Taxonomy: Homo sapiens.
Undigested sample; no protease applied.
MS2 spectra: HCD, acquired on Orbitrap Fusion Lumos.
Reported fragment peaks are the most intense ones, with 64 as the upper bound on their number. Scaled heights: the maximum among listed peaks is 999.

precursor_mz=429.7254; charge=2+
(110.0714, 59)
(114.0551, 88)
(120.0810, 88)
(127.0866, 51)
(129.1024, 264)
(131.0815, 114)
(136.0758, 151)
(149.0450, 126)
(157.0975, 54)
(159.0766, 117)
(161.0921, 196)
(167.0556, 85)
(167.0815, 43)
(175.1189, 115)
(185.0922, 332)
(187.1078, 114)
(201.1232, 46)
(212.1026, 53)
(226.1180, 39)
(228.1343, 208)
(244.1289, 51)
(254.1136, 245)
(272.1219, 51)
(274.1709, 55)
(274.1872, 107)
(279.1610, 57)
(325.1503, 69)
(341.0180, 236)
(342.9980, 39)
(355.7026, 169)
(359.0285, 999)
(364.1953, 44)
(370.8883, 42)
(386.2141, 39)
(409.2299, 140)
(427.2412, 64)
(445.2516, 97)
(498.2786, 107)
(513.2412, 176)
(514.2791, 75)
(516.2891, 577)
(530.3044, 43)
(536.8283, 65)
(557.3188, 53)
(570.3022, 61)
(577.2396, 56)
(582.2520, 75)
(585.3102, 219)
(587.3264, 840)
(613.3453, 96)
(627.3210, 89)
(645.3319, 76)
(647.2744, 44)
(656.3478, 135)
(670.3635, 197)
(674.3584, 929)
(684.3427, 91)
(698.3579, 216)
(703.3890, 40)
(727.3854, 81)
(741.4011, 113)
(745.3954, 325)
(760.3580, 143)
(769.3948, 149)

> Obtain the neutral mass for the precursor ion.
First m/z − 1.00728, then × 2: 857.436 Da.

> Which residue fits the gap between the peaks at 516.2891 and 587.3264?
The residue mass of alanine (A) is 71.0371, which matches the gap of 71.0373.

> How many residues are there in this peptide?
The peptide has 10 residues.

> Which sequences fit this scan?
* [Acetyl]-AASAARGAAA [99%]

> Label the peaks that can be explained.
114.06 is b1, 131.08 is int AS-CO, 157.10 is a2, 159.08 is int AS, 161.09 is y2, 167.08 is b2-H2O, 185.09 is b2, 244.13 is a3, 254.11 is b3-H2O, 272.12 is b3, 325.15 is b4-H2O, 364.20 is y9-H2O^2+, 386.21 is int SAAR, 445.25 is y5, 516.29 is y6, 570.30 is b6, 587.33 is y7, 627.32 is b7, 656.35 is y8-H2O, 670.36 is a8, 674.36 is y8, 698.36 is b8, 727.39 is y9-H2O, 741.40 is a9, 745.40 is y9, 769.39 is b9

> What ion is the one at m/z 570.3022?
The peak at m/z 570.3022 is the ion b6, which here means the first 6 residues (AASAAR), charge 1+.

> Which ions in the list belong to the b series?
b1, b2, b3, b6, b7, b8 and b9.

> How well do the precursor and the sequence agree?
Theoretical m/z 429.7250; mass error +0.8 ppm.

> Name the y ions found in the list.
y2, y5, y6, y7, y8 and y9.